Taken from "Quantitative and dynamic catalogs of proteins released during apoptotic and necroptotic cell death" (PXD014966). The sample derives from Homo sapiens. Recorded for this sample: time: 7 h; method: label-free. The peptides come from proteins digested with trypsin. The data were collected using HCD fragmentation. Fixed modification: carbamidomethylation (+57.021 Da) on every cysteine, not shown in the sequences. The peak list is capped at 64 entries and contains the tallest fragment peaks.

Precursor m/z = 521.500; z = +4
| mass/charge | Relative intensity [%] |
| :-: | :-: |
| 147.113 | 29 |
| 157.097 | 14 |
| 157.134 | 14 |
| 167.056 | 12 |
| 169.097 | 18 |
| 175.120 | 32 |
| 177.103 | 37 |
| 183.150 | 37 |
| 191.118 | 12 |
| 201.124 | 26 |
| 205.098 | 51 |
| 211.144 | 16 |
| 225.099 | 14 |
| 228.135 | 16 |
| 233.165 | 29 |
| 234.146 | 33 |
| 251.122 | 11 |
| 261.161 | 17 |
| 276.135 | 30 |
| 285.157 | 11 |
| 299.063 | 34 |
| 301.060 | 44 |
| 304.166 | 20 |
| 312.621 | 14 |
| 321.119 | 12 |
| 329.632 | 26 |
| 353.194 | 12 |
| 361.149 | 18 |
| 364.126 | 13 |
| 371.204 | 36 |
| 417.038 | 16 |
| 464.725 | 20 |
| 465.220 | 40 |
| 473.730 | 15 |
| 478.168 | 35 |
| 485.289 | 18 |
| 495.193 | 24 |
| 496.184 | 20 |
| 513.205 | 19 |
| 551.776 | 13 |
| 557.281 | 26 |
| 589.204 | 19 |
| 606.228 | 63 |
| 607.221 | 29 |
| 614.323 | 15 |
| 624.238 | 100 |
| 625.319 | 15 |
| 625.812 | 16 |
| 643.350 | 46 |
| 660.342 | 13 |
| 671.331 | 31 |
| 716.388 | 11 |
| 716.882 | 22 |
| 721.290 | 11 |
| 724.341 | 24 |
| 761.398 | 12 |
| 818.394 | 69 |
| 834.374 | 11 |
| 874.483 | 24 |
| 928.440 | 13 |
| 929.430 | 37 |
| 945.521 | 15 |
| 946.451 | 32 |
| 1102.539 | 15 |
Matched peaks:
147.113  y1
157.097  int. GV
177.103  y3-H2O++
183.150  int. PL-CO
205.098  int. FG
211.144  int. PL
225.099  int. HS
228.135  int. VQ
233.165  int. LF-CO
234.146  y2
261.161  int. LF
276.135  int. QF
285.157  int. GVQ
304.166  int. FGV
312.621  b5++
353.194  y3-H2O
361.149  b6++
364.126  b3-H2O
371.204  y3
464.725  y7-H2O++
465.220  y7-NH3++
473.730  y7++
478.168  b4-H2O
495.193  int. DHNQ
496.184  b4
551.776  y9++
557.281  y4
606.228  b5-H2O
607.221  b5-NH3
624.238  b5
625.319  y10++
671.331  y5
721.290  b6
818.394  y6
834.374  b7
928.440  y7-H2O
929.430  y7-NH3
946.451  y7
1102.539  y9
Candidates:
  EDHNQPLFGVQFNWHSK (99%)
Mods: none
Share of listed intensity explained: 68%
Backbone bonds with an ion: 12 of 16
Source protein: Polycomb protein EED (EED, O75530)
Taxon: Homo sapiens
Measured neutral mass: 2081.971 Da
Order not fixed by the main ion series: E1-N4, G9-V10